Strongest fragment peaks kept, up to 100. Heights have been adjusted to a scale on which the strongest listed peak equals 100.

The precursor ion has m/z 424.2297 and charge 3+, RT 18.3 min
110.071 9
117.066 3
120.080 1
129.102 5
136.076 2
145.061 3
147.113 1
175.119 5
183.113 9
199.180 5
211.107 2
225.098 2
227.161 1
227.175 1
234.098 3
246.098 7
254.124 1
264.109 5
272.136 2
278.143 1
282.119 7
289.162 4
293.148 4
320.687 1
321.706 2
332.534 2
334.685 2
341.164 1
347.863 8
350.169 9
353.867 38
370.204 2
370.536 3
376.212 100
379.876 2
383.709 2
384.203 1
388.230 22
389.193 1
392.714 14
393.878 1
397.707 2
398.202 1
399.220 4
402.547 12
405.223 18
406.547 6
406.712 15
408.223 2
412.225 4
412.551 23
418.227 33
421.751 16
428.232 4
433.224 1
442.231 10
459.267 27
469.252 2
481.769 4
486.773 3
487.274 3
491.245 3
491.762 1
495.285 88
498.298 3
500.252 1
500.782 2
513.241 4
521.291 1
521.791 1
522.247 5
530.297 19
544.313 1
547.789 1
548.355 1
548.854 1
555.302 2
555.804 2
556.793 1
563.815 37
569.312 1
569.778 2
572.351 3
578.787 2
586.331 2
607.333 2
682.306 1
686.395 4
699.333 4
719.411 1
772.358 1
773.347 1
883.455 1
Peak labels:
175.12,y1
289.16,y2
388.23,y3
459.27,y4
572.35,y5
686.40,y6
421.75,y7^2
495.29,y8^2
563.82,y9^2
376.21,y9^3
607.33,y10^2
405.22,y10^3
145.06,b2
282.12,b3
293.15,b5^2
699.33,b6
350.17,b6^2
406.71,b7^2
883.46,b8
442.23,b8^2
491.76,b9^2
272.14,y2-17
486.77,y8-17^2
555.30,y9-17^2
264.11,b3-18
682.31,b6-17
341.16,b6-18^2
397.71,b7-18^2
398.20,b7-17^2
433.22,b8-18^2
117.07,a2
254.12,a3
418.23,precursor-18^3
225.10,int(SH)
110.07,H immonium
120.08,F immonium
487.27,y8-17^2 iso1
555.80,y9-17^2 iso1
Interpretation: GSHFRNLAVNR, 99%
Modified residues: none
Formula: C54H87N21O15
Calculated monoisotopic mass: 1269.6691 Da
Precursor error: -1.4 ppm
Matched intensity: 66%
Bond coverage: 10 of 10
Residues whose order the peaks leave open: none

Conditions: Conditions of this sample: run type: standard. Peptides were fragmented with HCD. These are synthetic peptides, not a digest.